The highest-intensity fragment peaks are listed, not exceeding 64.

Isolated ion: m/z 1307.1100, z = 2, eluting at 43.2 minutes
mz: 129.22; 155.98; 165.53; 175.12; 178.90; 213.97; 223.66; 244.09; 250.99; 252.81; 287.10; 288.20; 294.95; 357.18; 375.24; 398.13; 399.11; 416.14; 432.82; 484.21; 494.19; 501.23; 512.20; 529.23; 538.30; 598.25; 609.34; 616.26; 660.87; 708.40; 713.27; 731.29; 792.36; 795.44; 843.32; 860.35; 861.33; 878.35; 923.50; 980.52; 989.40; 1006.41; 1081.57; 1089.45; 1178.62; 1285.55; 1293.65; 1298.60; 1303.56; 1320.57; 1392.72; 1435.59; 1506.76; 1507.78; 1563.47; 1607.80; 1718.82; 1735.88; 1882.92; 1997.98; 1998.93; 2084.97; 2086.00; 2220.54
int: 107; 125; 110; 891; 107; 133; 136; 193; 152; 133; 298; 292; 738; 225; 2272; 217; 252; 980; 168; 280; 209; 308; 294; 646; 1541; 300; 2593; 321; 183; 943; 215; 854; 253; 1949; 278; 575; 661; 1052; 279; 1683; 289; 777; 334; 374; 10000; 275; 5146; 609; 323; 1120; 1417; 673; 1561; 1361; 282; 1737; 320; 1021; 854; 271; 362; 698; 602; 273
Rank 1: N[Deamidated]GNELSDFQTNVDPTGQSVAYSIR
Estimated probability: 75%
Other possibilities: NGN[Deamidated]ELSDFQTNVDPTGQSVAYSIR 25%
Observed mass: 2612.205 Da
Marked peaks for the leading candidate: 1178.62 [y11]; 1293.65 [y12]; 609.34 [y5]; 375.24 [y3]; 795.44 [y7]; 1607.80 [y15]; 980.52 [y9]; 1506.76 [y14]; 538.30 [y4]; 1392.72 [y13]; 1320.57 [b12]; 878.35 [b8]; 1735.88 [y16]; 416.14 [b4]; 708.40 [y6]; 175.12 [y1]; 1882.92 [y17]; 731.29 [b7]; 1006.41 [b9]; 2084.97 [y19]; 1435.59 [b13]; 861.33 [b8-NH3]; 529.23 [b5]; 1298.60 [parent-NH3²⁺]; 860.35 [b8-H2O]; 1089.45 [b10-H2O]; 1081.57 [y10]; 1303.56 [b12-NH3]; 616.26 [b6]; 1718.82 [y16-NH3]; 501.23 [a5]; 598.25 [b6-H2O]; 287.10 [b3]; 512.20 [b5-NH3]; 288.20 [y2]; 989.40 [b9-NH3]; 923.50 [y8]; 1997.98 [y18]; 399.11 [b4-NH3]; 357.18 [internal-NEL]; 398.13 [b4-H2O]; 713.27 [b7-H2O]; 244.09 [internal-NE]

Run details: Sample from Homo sapiens. Protein digestion was performed with trypsin. Fragmentation was carried out by HCD.